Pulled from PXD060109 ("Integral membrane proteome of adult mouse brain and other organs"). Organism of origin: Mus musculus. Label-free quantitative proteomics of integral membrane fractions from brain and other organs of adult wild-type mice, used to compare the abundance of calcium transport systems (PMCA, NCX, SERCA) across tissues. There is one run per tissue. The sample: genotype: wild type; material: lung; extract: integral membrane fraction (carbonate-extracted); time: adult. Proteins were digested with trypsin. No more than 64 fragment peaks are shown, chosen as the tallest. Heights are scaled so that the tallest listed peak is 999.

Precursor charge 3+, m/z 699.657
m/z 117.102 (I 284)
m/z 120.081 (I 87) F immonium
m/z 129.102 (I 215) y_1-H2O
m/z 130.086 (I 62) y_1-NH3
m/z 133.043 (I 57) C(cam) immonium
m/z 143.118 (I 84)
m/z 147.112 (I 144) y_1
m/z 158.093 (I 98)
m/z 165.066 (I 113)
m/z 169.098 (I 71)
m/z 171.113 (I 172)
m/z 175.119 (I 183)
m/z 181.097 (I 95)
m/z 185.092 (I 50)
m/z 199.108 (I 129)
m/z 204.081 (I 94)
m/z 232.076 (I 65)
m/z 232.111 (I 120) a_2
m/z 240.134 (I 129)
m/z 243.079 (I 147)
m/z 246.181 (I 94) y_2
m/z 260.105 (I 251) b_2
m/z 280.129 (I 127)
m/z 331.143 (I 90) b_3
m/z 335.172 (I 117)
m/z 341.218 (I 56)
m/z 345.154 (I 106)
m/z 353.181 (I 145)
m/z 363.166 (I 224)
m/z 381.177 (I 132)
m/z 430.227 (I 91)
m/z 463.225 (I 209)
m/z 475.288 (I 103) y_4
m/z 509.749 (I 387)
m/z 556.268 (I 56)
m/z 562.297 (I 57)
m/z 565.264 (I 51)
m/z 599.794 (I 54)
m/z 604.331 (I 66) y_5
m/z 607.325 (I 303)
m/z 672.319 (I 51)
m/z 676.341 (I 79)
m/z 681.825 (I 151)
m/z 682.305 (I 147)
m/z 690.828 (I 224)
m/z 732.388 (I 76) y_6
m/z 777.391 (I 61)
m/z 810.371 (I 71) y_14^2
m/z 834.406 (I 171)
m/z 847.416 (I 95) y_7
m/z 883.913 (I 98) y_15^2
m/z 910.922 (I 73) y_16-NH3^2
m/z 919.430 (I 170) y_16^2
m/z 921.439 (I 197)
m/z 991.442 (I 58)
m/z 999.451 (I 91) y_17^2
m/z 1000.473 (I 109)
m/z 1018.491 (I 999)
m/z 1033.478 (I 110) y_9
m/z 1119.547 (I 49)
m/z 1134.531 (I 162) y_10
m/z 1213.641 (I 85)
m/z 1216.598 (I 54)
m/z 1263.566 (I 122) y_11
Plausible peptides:
1. VC[Carbamidomethyl]AFNNKETGEDQETQVK [0.99]
Mods: carbamidomethylation on C2
Molecular formula: C86H137N25O34S
Matched intensity: 27%
Cleavages seen: 13 of 17
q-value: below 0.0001
Source protein: GTPase IMAP family member 8 (Gimap8, Q75N62)
Position in protein: 635-652
Protein's organism: Mus musculus
Precursor neutral mass: 2095.949 Da
Residues the ladder does not order: N5-K7, G10-E11, T15-Q16